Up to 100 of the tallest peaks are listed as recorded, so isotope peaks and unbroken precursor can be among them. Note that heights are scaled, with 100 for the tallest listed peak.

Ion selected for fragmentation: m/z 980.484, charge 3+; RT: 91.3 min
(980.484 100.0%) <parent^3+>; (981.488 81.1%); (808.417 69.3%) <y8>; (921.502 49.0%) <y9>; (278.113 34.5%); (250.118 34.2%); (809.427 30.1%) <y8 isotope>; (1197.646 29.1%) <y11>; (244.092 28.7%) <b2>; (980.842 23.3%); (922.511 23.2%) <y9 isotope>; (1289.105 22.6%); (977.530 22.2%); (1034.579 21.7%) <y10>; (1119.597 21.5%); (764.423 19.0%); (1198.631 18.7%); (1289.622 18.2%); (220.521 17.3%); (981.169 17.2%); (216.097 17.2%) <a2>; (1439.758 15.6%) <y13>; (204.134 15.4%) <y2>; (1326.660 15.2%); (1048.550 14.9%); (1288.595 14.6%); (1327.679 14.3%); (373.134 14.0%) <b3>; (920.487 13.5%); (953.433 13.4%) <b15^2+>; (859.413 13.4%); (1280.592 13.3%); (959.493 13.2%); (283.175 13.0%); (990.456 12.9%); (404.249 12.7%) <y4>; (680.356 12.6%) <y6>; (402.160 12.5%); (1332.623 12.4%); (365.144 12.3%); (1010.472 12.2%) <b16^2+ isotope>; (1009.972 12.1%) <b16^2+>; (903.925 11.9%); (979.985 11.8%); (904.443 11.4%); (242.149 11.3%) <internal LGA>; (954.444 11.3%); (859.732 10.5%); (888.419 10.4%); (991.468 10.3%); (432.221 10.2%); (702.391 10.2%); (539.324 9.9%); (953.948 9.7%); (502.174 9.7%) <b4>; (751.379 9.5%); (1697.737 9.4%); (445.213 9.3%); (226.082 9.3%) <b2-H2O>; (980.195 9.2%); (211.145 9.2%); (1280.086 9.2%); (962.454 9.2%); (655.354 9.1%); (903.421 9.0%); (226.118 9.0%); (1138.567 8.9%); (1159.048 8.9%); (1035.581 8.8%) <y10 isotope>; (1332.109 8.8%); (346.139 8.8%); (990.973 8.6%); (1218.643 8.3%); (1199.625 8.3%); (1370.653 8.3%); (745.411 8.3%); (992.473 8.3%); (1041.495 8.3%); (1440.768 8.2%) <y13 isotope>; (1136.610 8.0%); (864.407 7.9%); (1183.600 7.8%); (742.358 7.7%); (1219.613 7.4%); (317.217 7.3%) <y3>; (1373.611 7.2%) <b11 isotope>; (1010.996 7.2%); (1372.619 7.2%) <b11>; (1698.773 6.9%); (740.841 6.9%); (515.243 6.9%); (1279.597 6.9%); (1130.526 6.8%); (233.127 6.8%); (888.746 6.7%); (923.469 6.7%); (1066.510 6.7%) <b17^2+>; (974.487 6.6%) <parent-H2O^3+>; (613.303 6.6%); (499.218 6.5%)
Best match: NEEENEKEKELQLEYLLGAFESLGK, 99%
Modifications: none; Bonds covered: 13 of 24; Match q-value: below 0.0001; Precursor neutral mass: 2938.430 Da; Residues the ladder does not order: N1-E2, N5-L11, L13-E14, G18-A19, F20-E21, G24-K25

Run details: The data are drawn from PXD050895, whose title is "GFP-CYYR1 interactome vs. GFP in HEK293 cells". Sample organism: Homo sapiens. Sample details: strain: HEK293; material: cell lysate; extract: GFP-Trap affinity pull-down. The proteins had been digested by trypsin. Spectra from Q Exactive HF-X, fragmentation method HCD.